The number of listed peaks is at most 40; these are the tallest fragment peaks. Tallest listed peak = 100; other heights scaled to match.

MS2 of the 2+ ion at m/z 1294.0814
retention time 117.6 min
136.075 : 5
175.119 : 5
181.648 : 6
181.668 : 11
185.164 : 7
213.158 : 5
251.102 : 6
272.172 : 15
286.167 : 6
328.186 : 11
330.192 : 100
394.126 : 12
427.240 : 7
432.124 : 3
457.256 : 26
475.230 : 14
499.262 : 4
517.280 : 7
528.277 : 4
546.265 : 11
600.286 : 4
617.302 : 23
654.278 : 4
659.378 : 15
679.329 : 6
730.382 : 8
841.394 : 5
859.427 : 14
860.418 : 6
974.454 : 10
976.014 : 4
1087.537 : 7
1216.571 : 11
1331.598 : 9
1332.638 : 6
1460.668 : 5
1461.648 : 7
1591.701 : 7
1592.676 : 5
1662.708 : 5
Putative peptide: LVDYDFTAAMEDELDEIAAGNER
Probability: 0.99
Alternatives: none
Modified residues: none; Monoisotopic mass: 2586.1432 Da; Precursor error: +2.0 ppm; Bond coverage: 15 of 22; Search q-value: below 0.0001; Protein match: DNA topoisomerase 1 (topA, P9WG49); Taxon: Mycobacterium tuberculosis; Precursor neutral mass: 2586.148 Da; Order not shown by the fragments: L1-V2, Y4-A8, G20-E22
Ions assigned: immonium Y 136.075, y1 175.119, a2 185.164, b2 213.158, b3 328.186, DYD internal 394.126, y4 475.230, y5 546.265, y11-NH3++ 600.286, y6 617.302, y7 730.382, y8 859.427, y9 974.454, y10 1087.537, y11 1216.571, y12 1331.598, y13 1460.668, y14 1591.701, y15 1662.708

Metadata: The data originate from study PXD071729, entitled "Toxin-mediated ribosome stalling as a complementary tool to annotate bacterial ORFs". The sample originates from Mycobacterium tuberculosis H37Rv. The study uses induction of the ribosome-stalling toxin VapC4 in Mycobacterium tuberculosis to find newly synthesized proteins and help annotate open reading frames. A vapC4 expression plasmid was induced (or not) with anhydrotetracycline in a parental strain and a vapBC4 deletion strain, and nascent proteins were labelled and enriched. The sample was digested using trypsin. Which instrument? Orbitrap Eclipse.